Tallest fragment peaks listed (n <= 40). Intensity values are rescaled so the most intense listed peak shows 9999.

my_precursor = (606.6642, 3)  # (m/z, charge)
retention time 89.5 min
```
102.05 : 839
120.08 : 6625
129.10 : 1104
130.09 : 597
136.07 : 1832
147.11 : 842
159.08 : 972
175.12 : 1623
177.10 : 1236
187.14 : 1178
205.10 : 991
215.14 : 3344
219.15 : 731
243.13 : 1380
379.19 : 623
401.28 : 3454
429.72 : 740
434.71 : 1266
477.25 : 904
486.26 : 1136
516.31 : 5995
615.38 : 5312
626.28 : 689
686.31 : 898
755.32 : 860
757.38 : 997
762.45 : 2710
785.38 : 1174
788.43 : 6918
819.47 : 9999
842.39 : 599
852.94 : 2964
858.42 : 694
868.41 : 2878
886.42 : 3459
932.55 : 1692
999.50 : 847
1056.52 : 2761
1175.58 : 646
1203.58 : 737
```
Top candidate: LEGDRN[Deamidated]VTLGFVDLLR
Certainty: probable
Other possibilities: none
Chemical formula: C80H132N22O26
Cleavages seen: 11 of 15
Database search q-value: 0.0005
Interpreted peaks:
```
102.05 : 839 [immonium E]
120.08 : 6625 [immonium F]
129.10 : 1104 [?]
130.09 : 597 [?]
136.07 : 1832 [?]
147.11 : 842 [?]
159.08 : 972 [?]
175.12 : 1623 [y1]
177.10 : 1236 [int(GF-CO)]
187.14 : 1178 [?]
205.10 : 991 [int(GF)]
215.14 : 3344 [a2]
219.15 : 731 [?]
243.13 : 1380 [b2]
379.19 : 623 [?]
401.28 : 3454 [y3]
429.72 : 740 [?]
434.71 : 1266 [b8-H2O++]
477.25 : 904 [?]
486.26 : 1136 [?]
516.31 : 5995 [y4]
615.38 : 5312 [y5]
626.28 : 689 [?]
686.31 : 898 [b6]
755.32 : 860 [?]
757.38 : 997 [b14-NH3++]
762.45 : 2710 [y6]
785.38 : 1174 [b7]
788.43 : 6918 [y14++]
819.47 : 9999 [y7]
842.39 : 599 [?]
852.94 : 2964 [y15++]
858.42 : 694 [a8]
868.41 : 2878 [b8-H2O]
886.42 : 3459 [b8]
932.55 : 1692 [y8]
999.50 : 847 [b9]
1056.52 : 2761 [b10]
1175.58 : 646 [?]
1203.58 : 737 [b11]
```

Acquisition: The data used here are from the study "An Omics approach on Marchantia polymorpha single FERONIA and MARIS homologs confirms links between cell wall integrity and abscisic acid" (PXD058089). Sample species: Marchantia polymorpha. Conditions of this sample: run type: fraction series; material: thallus with rhizoids; pooled conditions: Tak-1, Tak-2, Mpfer-1, Mpmri-1; extract: strong cation exchange fractionation; fraction: SCX fraction 8. Proteins were digested with trypsin. Acquisition: HCD on Q Exactive Plus.